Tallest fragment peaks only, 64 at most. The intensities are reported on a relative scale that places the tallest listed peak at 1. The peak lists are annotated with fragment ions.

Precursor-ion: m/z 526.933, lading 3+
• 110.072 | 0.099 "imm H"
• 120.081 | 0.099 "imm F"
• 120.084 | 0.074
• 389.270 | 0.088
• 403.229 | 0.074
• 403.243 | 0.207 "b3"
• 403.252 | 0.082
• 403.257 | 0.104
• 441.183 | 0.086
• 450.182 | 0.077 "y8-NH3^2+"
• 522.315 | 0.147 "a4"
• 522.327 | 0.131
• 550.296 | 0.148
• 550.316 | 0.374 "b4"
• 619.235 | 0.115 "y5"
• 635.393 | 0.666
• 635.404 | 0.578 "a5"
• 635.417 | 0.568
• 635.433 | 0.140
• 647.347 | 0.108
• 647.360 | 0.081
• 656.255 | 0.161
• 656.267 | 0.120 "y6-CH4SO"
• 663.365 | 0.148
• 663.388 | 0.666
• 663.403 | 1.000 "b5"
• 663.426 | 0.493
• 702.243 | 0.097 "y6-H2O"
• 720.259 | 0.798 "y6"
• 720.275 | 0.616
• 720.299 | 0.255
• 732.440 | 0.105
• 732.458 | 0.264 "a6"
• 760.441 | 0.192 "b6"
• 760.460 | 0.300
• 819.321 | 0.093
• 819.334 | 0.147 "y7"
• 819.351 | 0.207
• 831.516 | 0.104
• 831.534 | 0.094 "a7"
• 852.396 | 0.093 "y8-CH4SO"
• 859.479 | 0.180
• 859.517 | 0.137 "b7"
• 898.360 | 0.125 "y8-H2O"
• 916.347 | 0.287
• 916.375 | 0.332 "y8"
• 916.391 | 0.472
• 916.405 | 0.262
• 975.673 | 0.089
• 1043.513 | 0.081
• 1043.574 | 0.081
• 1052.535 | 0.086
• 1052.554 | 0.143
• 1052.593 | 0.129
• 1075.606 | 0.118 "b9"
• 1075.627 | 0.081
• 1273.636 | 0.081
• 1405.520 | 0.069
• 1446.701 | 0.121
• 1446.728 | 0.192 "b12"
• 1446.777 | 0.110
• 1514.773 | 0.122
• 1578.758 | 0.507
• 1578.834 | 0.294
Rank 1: FVRFIPVTDHSM[+15.9949]N - 0.98
Modifications: oxidation on M12; Calculated mass: 1577.7660 Da; Bond coverage: 8 of 12; Protein match: Discoidin domain-containing receptor 2 (DDR2, Q16832); Location: 163-175; Species: Homo sapiens; Neutral mass: 1577.777 Da; Residues the ladder does not order: F1-R3, H10-M12

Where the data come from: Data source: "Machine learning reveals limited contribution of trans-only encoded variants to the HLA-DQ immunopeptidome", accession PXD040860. Taxon: Homo sapiens. Digestion protocol: none (no protease). Mass spectrometer: TripleTOF 5600.